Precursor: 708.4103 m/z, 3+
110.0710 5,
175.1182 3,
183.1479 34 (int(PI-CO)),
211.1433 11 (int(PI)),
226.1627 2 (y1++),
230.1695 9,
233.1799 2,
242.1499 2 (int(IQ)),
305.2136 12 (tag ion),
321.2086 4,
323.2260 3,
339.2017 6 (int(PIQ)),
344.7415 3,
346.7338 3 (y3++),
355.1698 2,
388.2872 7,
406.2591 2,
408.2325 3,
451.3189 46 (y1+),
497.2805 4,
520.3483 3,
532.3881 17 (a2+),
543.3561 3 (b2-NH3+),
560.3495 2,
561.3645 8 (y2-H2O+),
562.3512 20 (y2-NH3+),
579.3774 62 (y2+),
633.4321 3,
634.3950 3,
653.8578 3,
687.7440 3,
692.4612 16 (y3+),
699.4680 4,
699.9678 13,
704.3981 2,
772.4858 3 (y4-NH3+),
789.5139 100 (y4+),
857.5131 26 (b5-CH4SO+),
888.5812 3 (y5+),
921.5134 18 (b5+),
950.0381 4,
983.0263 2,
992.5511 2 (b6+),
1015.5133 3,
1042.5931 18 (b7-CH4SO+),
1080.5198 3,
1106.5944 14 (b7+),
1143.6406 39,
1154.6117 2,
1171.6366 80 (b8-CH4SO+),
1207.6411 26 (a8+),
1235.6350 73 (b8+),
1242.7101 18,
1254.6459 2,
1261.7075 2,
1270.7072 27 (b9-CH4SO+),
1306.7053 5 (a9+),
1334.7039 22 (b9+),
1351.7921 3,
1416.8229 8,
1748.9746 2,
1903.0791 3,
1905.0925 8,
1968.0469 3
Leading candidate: [+304.2071]-RVM[+15.9949]VDANEVPIQK[+304.2071], probability 0.99
PTMs: a TMTpro tag on the N-terminus, oxidation on M3 and a TMTpro tag on K13; Molecular formula: C80[13C]14H161N21[15N]4O27S; Precursor mass error: +1.2 ppm; Matched intensity: 78%; Backbone bonds with an ion: 8 of 12; Taxon: Mus musculus; Residues the ladder does not order: R1-D5

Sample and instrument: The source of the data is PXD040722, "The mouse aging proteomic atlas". Sample from Mus musculus. The sample: strain: C57BL/6J; genotype: wild type; mixed in run: ages 6, 15, 24 and 30 months. The proteins had been digested by trypsin. Spectrometer: Orbitrap Fusion Lumos.